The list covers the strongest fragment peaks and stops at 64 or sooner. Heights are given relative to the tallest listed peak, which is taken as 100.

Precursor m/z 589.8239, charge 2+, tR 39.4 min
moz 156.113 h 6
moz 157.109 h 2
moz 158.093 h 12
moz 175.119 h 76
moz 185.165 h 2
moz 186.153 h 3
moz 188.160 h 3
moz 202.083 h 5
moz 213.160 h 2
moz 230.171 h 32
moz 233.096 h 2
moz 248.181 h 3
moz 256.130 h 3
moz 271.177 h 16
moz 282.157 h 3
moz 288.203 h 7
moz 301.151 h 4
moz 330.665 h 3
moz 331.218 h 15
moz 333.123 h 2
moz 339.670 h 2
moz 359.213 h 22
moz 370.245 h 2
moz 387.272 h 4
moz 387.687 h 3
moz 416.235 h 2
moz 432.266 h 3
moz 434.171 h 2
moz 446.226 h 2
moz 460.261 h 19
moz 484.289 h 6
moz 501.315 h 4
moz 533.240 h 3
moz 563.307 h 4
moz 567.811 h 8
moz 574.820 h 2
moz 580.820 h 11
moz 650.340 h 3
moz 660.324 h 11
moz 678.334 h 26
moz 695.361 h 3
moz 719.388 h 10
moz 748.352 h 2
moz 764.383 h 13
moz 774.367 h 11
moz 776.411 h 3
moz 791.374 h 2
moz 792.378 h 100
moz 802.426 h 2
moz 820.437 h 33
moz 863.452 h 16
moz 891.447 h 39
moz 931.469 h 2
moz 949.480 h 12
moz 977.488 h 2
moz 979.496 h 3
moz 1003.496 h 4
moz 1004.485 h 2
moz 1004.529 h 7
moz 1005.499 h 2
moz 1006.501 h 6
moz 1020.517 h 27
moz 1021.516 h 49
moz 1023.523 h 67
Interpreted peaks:
- b5, 792.38
- y1, 175.12
- b6, 891.45
- y7, 820.44
- intact tag, 230.17
- b4, 678.33
- b1, 359.21
- b2, 460.26
- a6, 863.45
- y2-NH3, 271.18
- a1, 331.22
- a5, 764.38
- y1-NH3, 158.09
- b5-H2O, 774.37
- parent-H2O^2, 580.82
- b4-H2O, 660.32
- y6, 719.39
- y2, 288.20
- b7, 1004.53
- y4-NH3, 484.29
- int SN, 202.08
- y3, 387.27
- a3, 563.31
- int SNV, 301.15
- y4, 501.32
- a2, 432.27
- a4, 650.34
- y3-NH3, 370.25
- y1-H2O, 157.11
- int TM, 233.10
- int VL-CO, 185.17
- int TMSN, 434.17
- int MSN, 333.12
- int VL, 213.16
- y7-H2O, 802.43
Peptide candidates:
  [+229.1629]-ETMSNVLR (confidence 99%)
Matched intensity: 69%
Bonds covered: 6 of 7
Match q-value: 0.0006
Protein match: alpha-glucosidase (Mal-A5, Q5U124)
Measured neutral mass: 1177.633 Da

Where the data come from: Organism: Drosophila melanogaster. Sample details: run type: fraction series; strain: w1118; material: thorax (skeletal muscle), male; mixed conditions: age 1 week and 8 weeks; fraction: 14. The protein sample was treated with trypsin for digestion. Mass spectrometer: Orbitrap Fusion. Fragmentation method: HCD.